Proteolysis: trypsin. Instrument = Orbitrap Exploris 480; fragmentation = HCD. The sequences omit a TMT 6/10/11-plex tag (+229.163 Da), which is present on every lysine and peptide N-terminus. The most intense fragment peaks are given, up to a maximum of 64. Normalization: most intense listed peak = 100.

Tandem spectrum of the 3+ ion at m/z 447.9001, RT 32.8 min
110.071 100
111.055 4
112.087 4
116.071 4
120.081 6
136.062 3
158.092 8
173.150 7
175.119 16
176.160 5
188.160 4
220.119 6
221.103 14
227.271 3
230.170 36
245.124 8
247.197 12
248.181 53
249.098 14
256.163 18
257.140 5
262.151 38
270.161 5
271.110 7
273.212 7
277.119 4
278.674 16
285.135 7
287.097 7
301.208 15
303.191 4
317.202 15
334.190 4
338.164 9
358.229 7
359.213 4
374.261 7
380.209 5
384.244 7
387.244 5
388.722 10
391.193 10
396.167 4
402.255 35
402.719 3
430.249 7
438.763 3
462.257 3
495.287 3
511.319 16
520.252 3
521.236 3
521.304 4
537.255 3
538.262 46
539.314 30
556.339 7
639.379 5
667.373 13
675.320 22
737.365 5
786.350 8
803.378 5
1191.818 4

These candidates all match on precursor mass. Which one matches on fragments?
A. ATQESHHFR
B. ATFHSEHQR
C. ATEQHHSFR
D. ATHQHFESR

The peptide is ATHQHFESR (D).

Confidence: almost certain, 99%
Labelled peaks:
- 175.119: y1
- 262.151: y2
- 391.193: y3
- 538.262: y4
- 675.320: y5
- 338.164: y5++
- 803.378: y6
- 301.208: b1
- 402.255: b2
- 539.314: b3
- 270.161: b3++
- 667.373: b4
- 334.190: b4++
- 402.719: b5++
- 158.092: y1-NH3
- 245.124: y2-NH3
- 520.252: y4-H2O
- 521.236: y4-NH3
- 786.350: y6-NH3
- 384.244: b2-H2O
- 521.304: b3-H2O
- 273.212: a1
- 374.261: a2
- 511.319: a3
- 639.379: a4
- 257.140: HF-CO internal
- 277.119: FE internal
- 285.135: HF internal
- 110.071: imm(H)
- 112.087: imm(R-NH3)
- 120.081: imm(F)
- 230.170: cleaved tag